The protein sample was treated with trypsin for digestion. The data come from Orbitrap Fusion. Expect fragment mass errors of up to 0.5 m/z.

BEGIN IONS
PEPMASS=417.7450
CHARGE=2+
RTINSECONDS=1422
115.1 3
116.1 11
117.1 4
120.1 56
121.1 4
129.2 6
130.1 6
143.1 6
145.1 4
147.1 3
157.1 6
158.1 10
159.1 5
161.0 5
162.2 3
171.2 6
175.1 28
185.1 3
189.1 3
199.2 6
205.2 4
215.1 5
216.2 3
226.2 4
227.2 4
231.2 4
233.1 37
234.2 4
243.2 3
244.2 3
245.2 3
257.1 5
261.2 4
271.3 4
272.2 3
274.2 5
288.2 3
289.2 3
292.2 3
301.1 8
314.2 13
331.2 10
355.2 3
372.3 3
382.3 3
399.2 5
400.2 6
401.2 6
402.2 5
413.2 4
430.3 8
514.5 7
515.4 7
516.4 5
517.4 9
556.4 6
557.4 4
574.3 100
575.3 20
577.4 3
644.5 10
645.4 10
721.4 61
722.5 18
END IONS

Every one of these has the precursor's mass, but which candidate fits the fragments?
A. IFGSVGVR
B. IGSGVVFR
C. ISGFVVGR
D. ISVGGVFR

Best fit: A

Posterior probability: 99%
Labelled peaks:
| m/z | ion |
|---|---|
| 120.1 | immonium F |
| 157.1 | y1-H2O |
| 158.1 | y1-NH3 |
| 175.1 | y1 |
| 233.1 | a2 |
| 243.2 | b2-H2O |
| 257.1 | y2-NH3 |
| 261.2 | b2 |
| 274.2 | y2 |
| 314.2 | y3-NH3 |
| 331.2 | y3 |
| 413.2 | y4-NH3 |
| 430.3 | y4 |
| 517.4 | y5 |
| 556.4 | y6-H2O |
| 574.3 | y6 |
| 575.3 | y6 M+1 |
| 721.4 | y7 |
| 722.5 | y7 M+1 |